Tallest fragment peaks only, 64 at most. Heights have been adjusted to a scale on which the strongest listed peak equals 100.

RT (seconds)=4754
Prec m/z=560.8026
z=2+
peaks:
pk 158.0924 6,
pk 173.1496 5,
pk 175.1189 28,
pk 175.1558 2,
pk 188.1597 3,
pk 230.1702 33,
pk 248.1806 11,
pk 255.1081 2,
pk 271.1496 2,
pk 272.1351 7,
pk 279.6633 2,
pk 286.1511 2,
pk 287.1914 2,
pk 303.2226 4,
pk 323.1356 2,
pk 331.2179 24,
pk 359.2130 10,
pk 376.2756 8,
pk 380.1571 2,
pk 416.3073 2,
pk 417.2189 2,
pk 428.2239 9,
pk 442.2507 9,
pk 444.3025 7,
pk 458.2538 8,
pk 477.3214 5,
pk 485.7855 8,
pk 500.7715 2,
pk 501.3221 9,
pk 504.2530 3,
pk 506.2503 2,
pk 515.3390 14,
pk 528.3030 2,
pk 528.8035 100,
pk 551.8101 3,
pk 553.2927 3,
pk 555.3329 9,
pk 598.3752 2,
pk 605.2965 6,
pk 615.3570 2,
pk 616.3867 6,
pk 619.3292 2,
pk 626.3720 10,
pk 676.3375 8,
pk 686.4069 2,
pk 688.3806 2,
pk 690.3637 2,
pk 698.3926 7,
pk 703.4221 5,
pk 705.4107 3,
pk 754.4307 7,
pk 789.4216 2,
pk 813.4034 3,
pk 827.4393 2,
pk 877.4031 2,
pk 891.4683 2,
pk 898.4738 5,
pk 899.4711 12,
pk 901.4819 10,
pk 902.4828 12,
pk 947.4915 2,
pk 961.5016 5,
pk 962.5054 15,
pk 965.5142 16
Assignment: [TMT6plex]-EM[Oxidation]IAQQR
Estimated confidence: 0.95
Elemental formula: C43[13C]4H82N13[15N]O15S
Protein's organism: Homo sapiens
Measured neutral mass: 1119.591 Da
Residues the ladder does not order: none
Matched peaks: {"175.1189": "y1", "615.3570": "y5", "359.2130": "b1", "506.2503": "b2", "619.3292": "b3", "690.3637": "b4", "158.0924": "y1-NH3", "286.1511": "y2-NH3", "698.3926": "y6-CH4SO", "442.2507": "b2-CH4SO", "555.3329": "b3-CH4SO", "626.3720": "b4-CH4SO", "754.4307": "b5-CH4SO", "331.2179": "a1", "528.8035": "p-CH4SO 2+", "230.1702": "intact tag"}

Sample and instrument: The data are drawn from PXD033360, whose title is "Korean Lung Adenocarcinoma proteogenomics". The origin of the sample is Homo sapiens. Experimental condition: material: lung tissue; clinical group: never-smoker lung adenocarcinoma without EGFR or ALK alteration; extract: tryptic peptides, high-pH reversed-phase fraction, global proteome; fraction: 17. Digestion enzyme: trypsin. Fragmentation was carried out by HCD, with Q Exactive as the instrument.